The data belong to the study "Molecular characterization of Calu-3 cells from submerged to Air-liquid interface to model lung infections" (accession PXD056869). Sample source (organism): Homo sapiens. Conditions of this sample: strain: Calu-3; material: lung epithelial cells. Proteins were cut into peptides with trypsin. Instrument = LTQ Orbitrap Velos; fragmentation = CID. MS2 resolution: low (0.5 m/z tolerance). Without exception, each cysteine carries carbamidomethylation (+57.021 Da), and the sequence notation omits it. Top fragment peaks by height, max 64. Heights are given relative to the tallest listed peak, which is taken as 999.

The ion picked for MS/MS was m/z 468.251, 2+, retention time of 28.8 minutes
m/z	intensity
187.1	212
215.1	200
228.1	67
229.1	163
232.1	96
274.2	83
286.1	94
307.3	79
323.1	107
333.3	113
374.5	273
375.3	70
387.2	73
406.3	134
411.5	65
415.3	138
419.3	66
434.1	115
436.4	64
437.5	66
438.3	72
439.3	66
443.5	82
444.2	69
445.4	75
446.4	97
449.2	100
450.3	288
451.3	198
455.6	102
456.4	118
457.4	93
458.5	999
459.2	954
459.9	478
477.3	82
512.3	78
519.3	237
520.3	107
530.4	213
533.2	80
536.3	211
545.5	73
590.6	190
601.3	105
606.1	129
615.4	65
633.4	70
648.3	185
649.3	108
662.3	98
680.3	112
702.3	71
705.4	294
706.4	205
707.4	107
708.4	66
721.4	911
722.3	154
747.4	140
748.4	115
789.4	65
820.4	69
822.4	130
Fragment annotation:
m/z 307.3: y(2) +CK
m/z 406.3: y(3) +V
m/z 519.3: y(4) +L
m/z 721.4: y(6) +DS
m/z 822.4: y(7) +T
m/z 215.1: b(2) +LT
m/z 530.4: b(5) +DSL
m/z 789.4: b(7) +VC
m/z 512.3: b(5)-H2O
m/z 187.1: a(2)
m/z 459.2: parent-H2O++
m/z 520.3: y(4) iso1
m/z 722.3: y(6) iso1
Possible identities:
- LTDSLVCK, 99%
Mods: only the fixed ones
Formula: C39H70N10O14S
Monoisotopic mass: 934.4794 Da
Explained intensity: 33%
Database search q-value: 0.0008
Source protein: Elongation factor 2 (EEF2, P13639)
Protein positions: 35-42
Protein's organism: Homo sapiens
Neutral mass: 934.487 Da
Residues the ladder does not order: D3-S4